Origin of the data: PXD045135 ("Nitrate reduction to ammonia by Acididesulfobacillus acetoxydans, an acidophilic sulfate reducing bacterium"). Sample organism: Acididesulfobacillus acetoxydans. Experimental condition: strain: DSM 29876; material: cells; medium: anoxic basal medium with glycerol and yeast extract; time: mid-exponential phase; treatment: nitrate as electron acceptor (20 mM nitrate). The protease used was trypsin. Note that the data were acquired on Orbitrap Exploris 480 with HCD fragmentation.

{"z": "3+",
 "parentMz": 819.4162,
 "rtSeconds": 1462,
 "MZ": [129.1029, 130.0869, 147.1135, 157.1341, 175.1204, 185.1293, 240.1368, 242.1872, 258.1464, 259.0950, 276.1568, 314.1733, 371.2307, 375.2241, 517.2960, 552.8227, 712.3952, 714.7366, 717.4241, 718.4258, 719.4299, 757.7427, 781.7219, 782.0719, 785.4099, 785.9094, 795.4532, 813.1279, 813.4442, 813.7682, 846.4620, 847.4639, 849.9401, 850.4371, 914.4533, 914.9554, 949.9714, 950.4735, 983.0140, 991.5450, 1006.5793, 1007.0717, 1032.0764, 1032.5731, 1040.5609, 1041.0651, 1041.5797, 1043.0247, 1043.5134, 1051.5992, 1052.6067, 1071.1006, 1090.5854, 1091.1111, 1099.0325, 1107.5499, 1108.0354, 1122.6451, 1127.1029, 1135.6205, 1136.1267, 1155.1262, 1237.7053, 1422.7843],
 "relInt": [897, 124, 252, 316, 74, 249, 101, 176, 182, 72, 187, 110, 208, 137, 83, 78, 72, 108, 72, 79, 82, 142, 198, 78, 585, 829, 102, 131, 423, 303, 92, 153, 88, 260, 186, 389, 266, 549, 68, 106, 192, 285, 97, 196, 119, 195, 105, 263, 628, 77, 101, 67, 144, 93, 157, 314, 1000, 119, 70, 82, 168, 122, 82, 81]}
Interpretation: LKEWAEEPPERPQ[Deamidated]EAETFLR (0.45) / LKEWAEEPPERPQEAETFLR isolated at M+1 (0.10)
Measured neutral mass: 2455.227 Da
Fragment ions (first sequence): 175.1204 -> y1+, 242.1872 -> b2+, 371.2307 -> b3+, 781.7219 -> y19+++, 785.9094 -> y13++, 850.4371 -> y14++, 914.9554 -> y15++, 950.4735 -> y16++, 1043.5134 -> y17++, 1099.0325 -> y18-H2O++, 1108.0354 -> y18++